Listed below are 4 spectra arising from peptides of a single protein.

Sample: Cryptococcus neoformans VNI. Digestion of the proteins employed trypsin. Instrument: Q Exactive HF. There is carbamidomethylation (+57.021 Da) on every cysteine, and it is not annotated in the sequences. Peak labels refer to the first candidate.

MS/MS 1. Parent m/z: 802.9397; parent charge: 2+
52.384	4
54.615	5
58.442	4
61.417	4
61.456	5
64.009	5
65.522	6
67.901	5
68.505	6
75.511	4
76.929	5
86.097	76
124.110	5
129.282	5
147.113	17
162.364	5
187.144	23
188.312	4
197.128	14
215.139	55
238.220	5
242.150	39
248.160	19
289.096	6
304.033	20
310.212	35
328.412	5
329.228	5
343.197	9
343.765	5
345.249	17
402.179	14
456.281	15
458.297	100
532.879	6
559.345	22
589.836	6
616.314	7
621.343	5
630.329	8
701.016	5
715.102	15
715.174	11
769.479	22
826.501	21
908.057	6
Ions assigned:
y1 147.113
y2 248.160
y4 458.297
y5 559.345
y7 769.479
y8 826.501
b2 215.139
b4 456.281
b5 616.314
y11-H2O++ 630.329
b2-H2O 197.128
b3-H2O 310.212
a2 187.144
IQ internal 242.150
QC internal 289.096
TIQ internal 343.197
IQC internal 402.179
immonium L/I 86.097
Likeliest peptide: ITIQCYGPLTPLTK
Conf.: firm, 99%

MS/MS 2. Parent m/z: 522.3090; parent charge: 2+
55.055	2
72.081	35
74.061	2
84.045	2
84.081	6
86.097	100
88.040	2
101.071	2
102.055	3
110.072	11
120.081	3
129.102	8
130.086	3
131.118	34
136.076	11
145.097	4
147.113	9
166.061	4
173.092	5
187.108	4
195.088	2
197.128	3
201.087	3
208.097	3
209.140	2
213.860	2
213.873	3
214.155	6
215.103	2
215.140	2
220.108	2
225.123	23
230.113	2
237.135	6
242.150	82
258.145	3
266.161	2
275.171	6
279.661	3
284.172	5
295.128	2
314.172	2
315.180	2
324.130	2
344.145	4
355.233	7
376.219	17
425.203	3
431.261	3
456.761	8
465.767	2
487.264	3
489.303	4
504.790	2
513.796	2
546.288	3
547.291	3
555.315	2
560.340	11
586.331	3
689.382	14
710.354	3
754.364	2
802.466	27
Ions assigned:
y1 147.113
y2 275.171
y3 376.219
y4 489.303
y5 560.340
y6 689.382
y7 802.466
y8++ 465.767
b2 242.150
b3 355.233
b5 555.315
y1-H2O 129.102
y1-NH3 130.086
y2-NH3 258.145
y8-H2O++ 456.761
b2-NH3 225.123
a2 214.155
precursor-NH3++ 513.796
EA-CO internal 173.092
IT-H2O internal 197.128
EA internal 201.087
IT internal 215.140
TQ internal 230.113
LEA internal 314.172
immonium T 74.061
immonium E-H2O 84.045
immonium K-NH3 84.081
immonium L/I 86.097
immonium Q 101.071
immonium E 102.055
Likeliest peptide: LQLEAITQK
Conf.: firm, 99%

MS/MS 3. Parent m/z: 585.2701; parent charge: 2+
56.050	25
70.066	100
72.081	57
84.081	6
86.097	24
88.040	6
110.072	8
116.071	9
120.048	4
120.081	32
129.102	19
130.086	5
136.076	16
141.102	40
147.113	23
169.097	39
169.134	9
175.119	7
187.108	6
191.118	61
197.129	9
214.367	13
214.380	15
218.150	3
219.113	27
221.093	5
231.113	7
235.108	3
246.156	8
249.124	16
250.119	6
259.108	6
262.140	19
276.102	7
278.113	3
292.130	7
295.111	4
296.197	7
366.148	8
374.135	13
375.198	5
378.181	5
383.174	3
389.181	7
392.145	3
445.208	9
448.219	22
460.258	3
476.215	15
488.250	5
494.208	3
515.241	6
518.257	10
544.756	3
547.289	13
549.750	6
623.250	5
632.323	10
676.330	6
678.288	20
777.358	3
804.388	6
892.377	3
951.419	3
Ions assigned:
y1 147.113
y2 262.140
y3 448.219
y4 547.289
y5 676.330
y6 804.388
y7 951.419
y7++ 476.215
y8++ 549.750
b2 219.113
b3 366.148
b4 494.208
b5 623.250
y1-H2O 129.102
y1-NH3 130.086
a2 191.118
immonium V 72.081
immonium K-NH3 84.081
immonium D 88.040
immonium F 120.081
Likeliest peptide: AFM[Oxidation]QEVWDK
Conf.: firm, 99%

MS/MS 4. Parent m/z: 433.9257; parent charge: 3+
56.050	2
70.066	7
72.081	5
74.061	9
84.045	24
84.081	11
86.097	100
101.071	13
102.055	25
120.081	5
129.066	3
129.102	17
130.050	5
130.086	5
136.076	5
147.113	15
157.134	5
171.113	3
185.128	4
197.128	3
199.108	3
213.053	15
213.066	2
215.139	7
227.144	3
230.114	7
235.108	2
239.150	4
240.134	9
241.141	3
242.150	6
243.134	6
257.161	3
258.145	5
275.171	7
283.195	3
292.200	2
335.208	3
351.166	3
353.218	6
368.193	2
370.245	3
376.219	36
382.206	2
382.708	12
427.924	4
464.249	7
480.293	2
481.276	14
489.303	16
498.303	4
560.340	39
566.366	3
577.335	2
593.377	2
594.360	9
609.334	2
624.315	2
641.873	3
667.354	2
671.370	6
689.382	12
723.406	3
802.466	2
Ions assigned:
y1 147.113
y1++ 74.061
y2 275.171
y3 376.219
y4 489.303
y5 560.340
y6 689.382
y7 802.466
b2 257.161
b3 370.245
b4 498.303
b10++ 577.335
y1-H2O 129.102
y1-NH3 130.086
y2-NH3 258.145
y6-H2O 671.370
b2-H2O 239.150
b2-NH3 240.134
b2-H2O++ 120.081
b3-NH3 353.218
b4-H2O 480.293
b4-NH3 481.276
b4-NH3++ 241.141
b5-H2O 593.377
b5-NH3 594.360
b6-NH3 723.406
a1 101.071
precursor-H2O+++ 427.924
AI-CO internal 157.134
AI internal 185.128
IT-H2O internal 197.128
IT internal 215.139
TQ internal 230.114
LQ internal 242.150
LE internal 243.134
immonium E-H2O 84.045
immonium K-NH3 84.081
immonium L/I 86.097
immonium E 102.055
Likeliest peptide: QKLQLEAITQK
Conf.: firm, 99%

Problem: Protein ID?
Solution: Aldose reductase (CNAG_05521, J9VWX4).

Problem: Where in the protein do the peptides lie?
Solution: ITIQCYGPLTPLTK (192-205), QKLQLEAITQK (252-262), LQLEAITQK (254-262), AFMQEVWDK (284-292).

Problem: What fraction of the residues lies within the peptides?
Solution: The peptides include 34 of the 295 residues of the protein (12%).